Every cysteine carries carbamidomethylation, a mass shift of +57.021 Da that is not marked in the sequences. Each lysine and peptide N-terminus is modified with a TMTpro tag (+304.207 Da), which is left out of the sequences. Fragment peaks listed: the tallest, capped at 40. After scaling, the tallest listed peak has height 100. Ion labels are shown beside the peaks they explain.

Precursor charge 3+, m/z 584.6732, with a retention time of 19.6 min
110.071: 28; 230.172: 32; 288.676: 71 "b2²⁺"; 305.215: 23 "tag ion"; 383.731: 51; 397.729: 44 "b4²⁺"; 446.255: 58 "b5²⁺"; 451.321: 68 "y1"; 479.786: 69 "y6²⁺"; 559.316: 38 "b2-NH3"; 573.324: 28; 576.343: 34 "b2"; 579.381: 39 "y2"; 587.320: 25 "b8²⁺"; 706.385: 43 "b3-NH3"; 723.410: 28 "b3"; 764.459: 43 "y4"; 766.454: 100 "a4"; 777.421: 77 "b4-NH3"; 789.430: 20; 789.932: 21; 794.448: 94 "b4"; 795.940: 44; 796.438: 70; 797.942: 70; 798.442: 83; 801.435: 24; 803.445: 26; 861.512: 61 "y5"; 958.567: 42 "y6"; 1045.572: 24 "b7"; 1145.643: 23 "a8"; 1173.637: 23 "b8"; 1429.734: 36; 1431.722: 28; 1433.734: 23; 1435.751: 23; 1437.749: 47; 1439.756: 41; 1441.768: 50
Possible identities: {"RDFAPPGQQK": "99%"}
Formula: C66[13C]14H128N18[15N]4O21
Intensity explained: 58%
Cleavages seen: 8 of 9
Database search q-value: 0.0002
Taxon: Homo sapiens
Observed mass: 1750.998 Da

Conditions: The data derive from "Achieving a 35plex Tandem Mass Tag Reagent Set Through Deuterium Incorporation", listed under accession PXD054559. The biological source of the sample is Homo sapiens. Sample details: material: cells. Digest: trypsin. Fragmentation mode: HCD.